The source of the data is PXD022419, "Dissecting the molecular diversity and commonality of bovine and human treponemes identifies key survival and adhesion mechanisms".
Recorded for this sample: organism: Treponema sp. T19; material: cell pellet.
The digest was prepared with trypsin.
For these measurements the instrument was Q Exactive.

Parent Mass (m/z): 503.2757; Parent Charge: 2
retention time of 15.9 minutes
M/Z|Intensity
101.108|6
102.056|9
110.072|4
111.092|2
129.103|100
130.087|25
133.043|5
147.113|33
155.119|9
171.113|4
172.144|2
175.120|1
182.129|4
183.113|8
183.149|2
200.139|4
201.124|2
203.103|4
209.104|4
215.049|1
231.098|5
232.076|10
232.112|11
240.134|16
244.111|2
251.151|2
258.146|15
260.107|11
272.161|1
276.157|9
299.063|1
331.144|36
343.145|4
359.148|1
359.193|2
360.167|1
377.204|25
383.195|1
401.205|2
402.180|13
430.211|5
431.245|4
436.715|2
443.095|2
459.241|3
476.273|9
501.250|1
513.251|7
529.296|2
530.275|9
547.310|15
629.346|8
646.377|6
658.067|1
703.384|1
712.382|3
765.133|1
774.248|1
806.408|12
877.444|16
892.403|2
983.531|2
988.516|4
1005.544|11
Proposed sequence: KAC(+57.02)VAVTEK
Posterior probability: 99%
Modifications: carbamidomethylation on C3 | Molecular formula: C42H76N12O14S | Precursor error: +4.4 ppm | Matched intensity: 88% | Backbone bonds with an ion: 8 of 8 | Source protein: YtxH domain-containing protein (HMPREF9195_00296, A0AA87NT15) | Position in protein: 30-38 | Order not fixed by the main ion series: none
Fragment ions: {"a1": 101.11, "imm(E)": 102.06, "y1-H2O": 129.10, "y1-NH3": 130.09, "imm(C(cam))": 133.04, "y1": 147.11, "internal-VA": 171.11, "a2": 172.14, "b2-H2O": 182.13, "b2-NH3": 183.11, "b2": 200.14, "internal-VT": 201.12, "internal-TE-CO": 203.10, "internal-TE": 231.10, "internal-AC(+57.02)": 232.08, "internal-C(+57.02)V-CO": 232.11, "y2-H2O": 258.15, "internal-C(+57.02)V": 260.11, "internal-AVT": 272.16, "y2": 276.16, "internal-AC(+57.02)V": 331.14, "b3-NH3": 343.15, "y3-H2O": 359.19, "b3": 360.17, "y3": 377.20, "internal-AVTE": 401.21, "internal-AC(+57.02)VA": 402.18, "internal-C(+57.02)VAV": 430.21, "a4": 431.25, "b4": 459.24, "y4": 476.27, "b5-NH3": 513.25, "y5-H2O": 529.30, "b5": 530.28, "y5": 547.31, "b6": 629.35, "y6": 646.38, "b7-H2O": 712.38, "y7": 806.41, "y8": 877.44, "parent": 1005.54}